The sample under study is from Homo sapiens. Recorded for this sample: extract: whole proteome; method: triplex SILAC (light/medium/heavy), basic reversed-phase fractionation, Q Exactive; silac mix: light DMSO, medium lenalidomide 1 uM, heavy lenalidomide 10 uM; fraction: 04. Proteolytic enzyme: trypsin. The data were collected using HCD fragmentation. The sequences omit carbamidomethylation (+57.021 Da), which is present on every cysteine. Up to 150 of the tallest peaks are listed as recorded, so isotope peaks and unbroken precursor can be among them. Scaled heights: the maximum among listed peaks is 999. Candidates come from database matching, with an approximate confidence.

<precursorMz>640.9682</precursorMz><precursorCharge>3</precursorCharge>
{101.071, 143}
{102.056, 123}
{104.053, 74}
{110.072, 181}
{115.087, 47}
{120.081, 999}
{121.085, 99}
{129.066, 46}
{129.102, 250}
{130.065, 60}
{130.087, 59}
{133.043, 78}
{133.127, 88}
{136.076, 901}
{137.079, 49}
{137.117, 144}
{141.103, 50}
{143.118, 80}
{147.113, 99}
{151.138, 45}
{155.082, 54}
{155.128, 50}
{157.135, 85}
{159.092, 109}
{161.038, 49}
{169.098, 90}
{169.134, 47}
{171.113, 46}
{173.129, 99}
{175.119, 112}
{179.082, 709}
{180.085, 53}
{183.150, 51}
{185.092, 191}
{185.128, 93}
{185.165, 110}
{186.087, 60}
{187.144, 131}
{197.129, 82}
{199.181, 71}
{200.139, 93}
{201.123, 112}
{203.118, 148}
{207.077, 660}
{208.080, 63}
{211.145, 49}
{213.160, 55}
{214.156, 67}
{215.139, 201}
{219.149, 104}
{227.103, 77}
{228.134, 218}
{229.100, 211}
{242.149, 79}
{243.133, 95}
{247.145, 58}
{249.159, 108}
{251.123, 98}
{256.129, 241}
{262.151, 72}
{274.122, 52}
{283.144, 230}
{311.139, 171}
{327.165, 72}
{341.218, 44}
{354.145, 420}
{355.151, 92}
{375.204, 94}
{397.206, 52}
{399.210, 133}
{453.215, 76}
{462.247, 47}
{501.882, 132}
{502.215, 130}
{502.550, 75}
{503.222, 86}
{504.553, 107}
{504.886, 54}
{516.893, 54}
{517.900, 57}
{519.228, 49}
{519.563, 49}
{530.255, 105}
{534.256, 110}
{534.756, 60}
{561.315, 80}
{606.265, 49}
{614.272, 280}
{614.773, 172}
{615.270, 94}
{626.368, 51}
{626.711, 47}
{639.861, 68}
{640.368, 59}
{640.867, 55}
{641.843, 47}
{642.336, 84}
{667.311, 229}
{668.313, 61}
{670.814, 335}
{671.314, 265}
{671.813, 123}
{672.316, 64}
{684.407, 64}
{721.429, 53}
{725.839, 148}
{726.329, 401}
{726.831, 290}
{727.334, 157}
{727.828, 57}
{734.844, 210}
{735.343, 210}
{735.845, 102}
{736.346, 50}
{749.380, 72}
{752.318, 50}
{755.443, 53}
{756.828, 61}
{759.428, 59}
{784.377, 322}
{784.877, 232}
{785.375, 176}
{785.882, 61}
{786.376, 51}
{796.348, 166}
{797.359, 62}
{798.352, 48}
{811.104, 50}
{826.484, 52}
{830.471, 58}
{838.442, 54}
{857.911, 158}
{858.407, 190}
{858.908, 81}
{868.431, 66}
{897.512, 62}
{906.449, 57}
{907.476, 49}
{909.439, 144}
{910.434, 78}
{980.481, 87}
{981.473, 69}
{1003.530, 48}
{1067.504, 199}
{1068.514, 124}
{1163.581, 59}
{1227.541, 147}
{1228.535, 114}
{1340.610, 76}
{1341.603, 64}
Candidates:
1. [Carbamyl]-YFVQLCSALEHMHSR (prob. 99%)
Mods: carbamylation on the N-terminus
Matched intensity: 65%
Protein: Serine/threonine-protein kinase Nek7 (NEK7, Q8TDX7)
Location: 141-155
Precursor neutral mass: 1919.883 Da
Residues the ladder does not order: none
Ions assigned: [(101.07, "imm(Q)"), (102.06, "imm(E)"), (104.05, "imm(M)"), (110.07, "imm(H)"), (120.08, "imm(F)"), (121.09, "imm(F) M+1"), (133.04, "imm(C(cam))"), (136.08, "imm(Y)"), (137.08, "imm(Y) M+1"), (157.14, "internal AL-CO"), (175.12, "y1"), (179.08, "a1"), (180.09, "a1 M+1"), (185.13, "internal AL"), (200.14, "internal VQ-CO"), (207.08, "b1"), (208.08, "b1 M+1"), (214.16, "internal QL-CO"), (215.14, "internal LE-CO"), (219.15, "internal FV-CO"), (228.13, "internal VQ"), (242.15, "internal QL"), (243.13, "internal LE"), (247.15, "internal FV"), (262.15, "y2"), (274.12, "internal LC"), (341.22, "internal VQL"), (354.15, "b2"), (355.15, "b2 M+1"), (375.20, "internal FVQ"), (399.21, "y3"), (453.22, "b3"), (530.26, "y4"), (534.26, "y9++"), (534.76, "y9++ M+1"), (614.27, "y10++"), (614.77, "y10++ M+1"), (615.27, "y10++ M+2"), (667.31, "y5"), (668.31, "y5 M+1"), (670.81, "y11++"), (671.31, "y11++ M+1"), (671.81, "y11++ M+2"), (672.32, "y11++ M+3"), (725.84, "y12-H2O++"), (726.33, "y12-NH3++"), (726.83, "y12-NH3++ M+1"), (727.33, "y12-NH3++ M+2"), (734.84, "y12++"), (735.34, "y12++ M+1"), (735.85, "y12++ M+2"), (736.35, "y12++ M+3"), (784.38, "y13++"), (784.88, "y13++ M+1"), (785.38, "y13++ M+2"), (785.88, "y13++ M+3"), (796.35, "y6"), (857.91, "y14++"), (858.41, "y14++ M+1"), (858.91, "y14++ M+2"), (909.44, "y7"), (910.43, "y7 M+1"), (980.48, "y8"), (1067.50, "y9"), (1068.51, "y9 M+1"), (1227.54, "y10"), (1228.54, "y10 M+1"), (1340.61, "y11"), (1341.60, "y11 M+1")]